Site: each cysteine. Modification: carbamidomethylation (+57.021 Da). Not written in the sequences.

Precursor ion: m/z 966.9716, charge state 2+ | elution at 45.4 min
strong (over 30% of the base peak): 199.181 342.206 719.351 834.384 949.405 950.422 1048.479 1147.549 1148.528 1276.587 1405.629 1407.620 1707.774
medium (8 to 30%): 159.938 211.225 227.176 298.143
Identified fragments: a2 = 199.18; b2 = 227.18; b3 = 342.21; y5 = 719.35; y6 = 834.38; y7 = 949.41; y8 = 1048.48; y9 = 1147.55; y10 = 1276.59; y11 = 1405.63
Proposed peptides:
  LIDSVEEVVDDFYSFR (confidence 0.99)
Mods: none
Calculated mass: 1931.9153 Da
Share of listed intensity explained: 73%
Bond coverage: 9 of 15
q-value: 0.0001
Observed mass: 1931.929 Da
Stretches of unproven order: S4-V5, F12-R16

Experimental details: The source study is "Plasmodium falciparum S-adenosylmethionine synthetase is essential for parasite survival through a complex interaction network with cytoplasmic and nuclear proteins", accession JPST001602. Sample conditions: organism: Plasmodium falciparum; strain: NF54; extract: streptavidin pull-down of biotinylated proteins; method: nanoLC-MS/MS Orbitrap Exploris 480 DDA positive mode. The proteins underwent trypsin digestion. For these spectra the fragmentation method was HCD.